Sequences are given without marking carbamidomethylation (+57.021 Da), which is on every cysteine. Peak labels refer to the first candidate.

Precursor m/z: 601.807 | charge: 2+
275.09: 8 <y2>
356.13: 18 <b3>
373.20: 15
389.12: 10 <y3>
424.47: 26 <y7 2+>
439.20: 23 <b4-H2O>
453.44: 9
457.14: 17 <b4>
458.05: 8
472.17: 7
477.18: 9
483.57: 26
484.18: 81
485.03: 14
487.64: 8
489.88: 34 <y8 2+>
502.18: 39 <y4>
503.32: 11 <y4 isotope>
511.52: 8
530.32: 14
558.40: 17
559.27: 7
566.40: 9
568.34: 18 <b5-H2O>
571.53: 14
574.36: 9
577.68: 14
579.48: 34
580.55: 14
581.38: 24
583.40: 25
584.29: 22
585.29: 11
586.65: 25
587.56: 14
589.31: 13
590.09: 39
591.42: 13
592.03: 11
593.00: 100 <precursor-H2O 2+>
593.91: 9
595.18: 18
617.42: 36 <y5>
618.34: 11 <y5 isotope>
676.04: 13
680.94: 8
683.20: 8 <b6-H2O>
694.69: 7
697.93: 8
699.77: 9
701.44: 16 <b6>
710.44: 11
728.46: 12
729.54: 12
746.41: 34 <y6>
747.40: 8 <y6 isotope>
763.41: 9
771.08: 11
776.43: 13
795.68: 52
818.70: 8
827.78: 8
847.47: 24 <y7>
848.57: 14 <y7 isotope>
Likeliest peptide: (-17.03)-QLMTEDLNKK
Estimated probability: 0.99
PTMs: ammonia loss on the N-terminus; Theoretical neutral mass: 1201.6013 Da; Intensity explained: 39%; Backbone bonds with an ion: 7 of 9; From protein: Kinesin-like protein KIF23 (Kif23, E9Q5G3); Position in protein: 510-519; Order not fixed by the main ion series: Q1-L2

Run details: This sample is of Mus musculus origin. Experimental condition: strain: 4T1; material: extracellular vesicles; treatment: paclitaxel; time: 72 h; medium: EV-depleted medium with 5% FBS. Data acquired on LTQ Orbitrap Elite. Low-resolution MS/MS; allow 0.5 m/z on fragment masses.